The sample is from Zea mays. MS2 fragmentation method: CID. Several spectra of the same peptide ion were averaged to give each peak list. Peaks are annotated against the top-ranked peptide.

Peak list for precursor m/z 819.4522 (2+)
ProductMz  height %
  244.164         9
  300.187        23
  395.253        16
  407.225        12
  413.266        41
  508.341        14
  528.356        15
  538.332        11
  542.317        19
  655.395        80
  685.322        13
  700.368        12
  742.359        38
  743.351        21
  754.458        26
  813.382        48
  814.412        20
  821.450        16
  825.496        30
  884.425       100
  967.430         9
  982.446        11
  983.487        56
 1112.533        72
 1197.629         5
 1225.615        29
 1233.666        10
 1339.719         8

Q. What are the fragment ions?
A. 244.16 is y2 +PK | 407.23 is y3 +Y | 685.32 is y5 +FM | 742.36 is y6 +G | 813.38 is y7 +A | 884.43 is y8 +A | 983.49 is y9 +V | 1112.53 is y10 +E | 1225.62 is y11 +L | 300.19 is b3 +VSL | 413.27 is b4 +L | 655.40 is b6 +LE | 754.46 is b7 +V | 825.50 is b8 +A | 395.25 is b4-H2O | 508.34 is b5-H2O | 743.35 is y6 M+1

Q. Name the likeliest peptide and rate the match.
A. {"VSLLLEVAAGFMYPK": "very high, 99%"}